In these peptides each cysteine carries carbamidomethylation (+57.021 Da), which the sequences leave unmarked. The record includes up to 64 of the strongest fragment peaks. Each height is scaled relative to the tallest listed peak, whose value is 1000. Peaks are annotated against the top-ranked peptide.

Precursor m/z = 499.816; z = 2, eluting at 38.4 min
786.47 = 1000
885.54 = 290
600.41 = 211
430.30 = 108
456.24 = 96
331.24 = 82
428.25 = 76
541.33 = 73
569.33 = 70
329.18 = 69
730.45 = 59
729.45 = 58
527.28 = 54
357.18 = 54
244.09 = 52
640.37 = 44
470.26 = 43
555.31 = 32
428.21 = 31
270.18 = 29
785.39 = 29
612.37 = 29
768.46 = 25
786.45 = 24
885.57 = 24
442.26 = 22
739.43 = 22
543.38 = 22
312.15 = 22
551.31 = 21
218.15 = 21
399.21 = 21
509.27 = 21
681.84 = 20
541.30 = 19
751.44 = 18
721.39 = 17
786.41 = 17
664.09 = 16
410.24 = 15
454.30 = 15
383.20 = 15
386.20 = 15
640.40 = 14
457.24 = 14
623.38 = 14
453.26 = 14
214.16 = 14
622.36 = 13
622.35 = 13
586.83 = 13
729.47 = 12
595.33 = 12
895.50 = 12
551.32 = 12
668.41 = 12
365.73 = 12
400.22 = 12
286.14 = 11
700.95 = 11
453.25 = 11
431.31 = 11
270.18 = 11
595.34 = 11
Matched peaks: y2+ 218.15 | y3+ 331.24 | y4+ 430.30 | y5+ 543.38 | y6+ 600.41 | y7+ 729.45 | y8+ 786.47 | y9+ 885.54 | b3+ 270.18 | b5+ 456.24 | b6+ 569.33 | b7+ 668.41 | y8-H2O+ 768.46 | b6-H2O+ 551.32 | a5+ 428.25 | a6+ 541.33 | int(VGE) 286.14 | int(GEGI) 357.18
Shortlist:
- IVGEGIVLAK, 0.99
Modifications: none | Chemical formula: C46H83N11O13 | Share of listed intensity explained: 68% | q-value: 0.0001 | Protein: Uncharacterized protein (NEF87_004051, A0ABY6HWK5) | Location: 443-452 | Organism: Candidatus Lokiarchaeum | Stretches of unproven order: A9-K10

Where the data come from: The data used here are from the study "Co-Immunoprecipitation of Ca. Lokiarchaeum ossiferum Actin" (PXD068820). This one is from Candidatus Lokiarchaeum ossiferum. Recorded for this sample: material: formaldehyde-crosslinked cell lysate; treatment: anti-Lokiactin antibody pull-down; extract: immunoprecipitation, on-bead digest. Digest: trypsin. Measurements were performed with timsTOF HT as the instrument.